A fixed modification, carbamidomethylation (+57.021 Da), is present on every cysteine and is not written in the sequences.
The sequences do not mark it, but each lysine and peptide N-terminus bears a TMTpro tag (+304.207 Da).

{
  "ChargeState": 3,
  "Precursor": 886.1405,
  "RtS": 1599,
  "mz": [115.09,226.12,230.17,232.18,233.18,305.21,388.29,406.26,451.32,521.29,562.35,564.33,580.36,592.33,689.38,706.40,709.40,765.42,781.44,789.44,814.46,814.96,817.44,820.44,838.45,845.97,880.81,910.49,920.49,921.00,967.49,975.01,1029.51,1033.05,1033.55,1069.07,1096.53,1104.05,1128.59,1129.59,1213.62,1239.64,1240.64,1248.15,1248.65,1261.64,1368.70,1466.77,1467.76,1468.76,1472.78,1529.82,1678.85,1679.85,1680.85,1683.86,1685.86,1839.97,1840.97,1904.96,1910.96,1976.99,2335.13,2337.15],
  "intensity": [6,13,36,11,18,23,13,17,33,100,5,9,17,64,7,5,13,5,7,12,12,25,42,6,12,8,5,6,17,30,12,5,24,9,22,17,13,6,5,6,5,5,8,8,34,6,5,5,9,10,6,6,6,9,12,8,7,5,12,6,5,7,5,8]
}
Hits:
1. TDAPQPDVKEEEEEK (confidence 0.99)
Calculated mass: 2655.4061 Da; Share of listed intensity explained: 59%; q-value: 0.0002; Organism: Homo sapiens; Neutral mass: 2655.400 Da
Ion assignments:
521.29	b_2
592.33	b_3
817.44	b_5
451.32	y_1
921.00	y_10²⁺+i
1029.51	b_7
305.21	whole tag
1033.55	y_12²⁺+i
920.49	y_10²⁺
580.36	y_2
406.26	b_1
1096.53	y_6
226.12	int PQ
709.40	y_3
814.46	y_8²⁺
838.45	y_4
967.49	y_5
789.44	a_5
1033.05	y_12²⁺
564.33	a_3
689.38	b_4
1129.59	b_8+i
820.44	y_4-H2O
1839.97	y_10
1128.59	b_8
562.35	y_2-H2O

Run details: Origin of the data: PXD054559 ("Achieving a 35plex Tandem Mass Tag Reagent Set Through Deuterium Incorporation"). The specimen is from Homo sapiens. The sample: material: cells. Digestion enzyme: trypsin. Fragmentation method: HCD.